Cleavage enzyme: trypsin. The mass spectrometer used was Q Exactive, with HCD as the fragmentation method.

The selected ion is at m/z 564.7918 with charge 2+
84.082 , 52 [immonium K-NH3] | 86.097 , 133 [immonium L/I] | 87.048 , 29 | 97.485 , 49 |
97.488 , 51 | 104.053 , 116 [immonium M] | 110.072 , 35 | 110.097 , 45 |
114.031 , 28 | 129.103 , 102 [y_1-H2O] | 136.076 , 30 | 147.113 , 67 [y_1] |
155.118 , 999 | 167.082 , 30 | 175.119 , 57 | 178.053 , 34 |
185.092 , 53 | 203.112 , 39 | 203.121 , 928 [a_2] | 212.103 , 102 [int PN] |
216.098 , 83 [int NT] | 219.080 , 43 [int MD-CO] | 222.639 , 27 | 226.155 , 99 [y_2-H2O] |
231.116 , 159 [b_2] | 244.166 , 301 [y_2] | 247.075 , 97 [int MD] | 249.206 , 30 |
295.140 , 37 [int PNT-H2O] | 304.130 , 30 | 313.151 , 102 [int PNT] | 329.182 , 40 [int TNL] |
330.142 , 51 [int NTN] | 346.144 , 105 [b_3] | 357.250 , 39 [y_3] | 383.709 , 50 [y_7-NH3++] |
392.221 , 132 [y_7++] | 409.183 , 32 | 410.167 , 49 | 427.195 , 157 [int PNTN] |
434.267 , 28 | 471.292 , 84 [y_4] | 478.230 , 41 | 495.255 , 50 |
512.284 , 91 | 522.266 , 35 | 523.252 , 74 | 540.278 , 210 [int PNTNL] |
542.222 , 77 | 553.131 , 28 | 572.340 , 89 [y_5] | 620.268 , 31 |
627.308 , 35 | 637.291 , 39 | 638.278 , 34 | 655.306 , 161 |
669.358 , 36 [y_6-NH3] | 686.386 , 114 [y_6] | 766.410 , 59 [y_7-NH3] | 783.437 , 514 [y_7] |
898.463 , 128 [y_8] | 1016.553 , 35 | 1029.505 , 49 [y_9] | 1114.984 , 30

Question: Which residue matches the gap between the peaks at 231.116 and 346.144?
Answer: The residue matching the gap of 115.028 is aspartate (D), residue mass 115.027.

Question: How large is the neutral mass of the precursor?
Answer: The m/z less the proton mass (1.00728), all multiplied by 2, is 1127.569 Da.

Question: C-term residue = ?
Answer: K = lysine.

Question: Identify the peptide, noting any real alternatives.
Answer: VMDPNTNLPK - confident

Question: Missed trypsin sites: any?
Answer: No.

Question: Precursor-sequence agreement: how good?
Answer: Against the calculated m/z of 564.7895, the error is +4.0 ppm.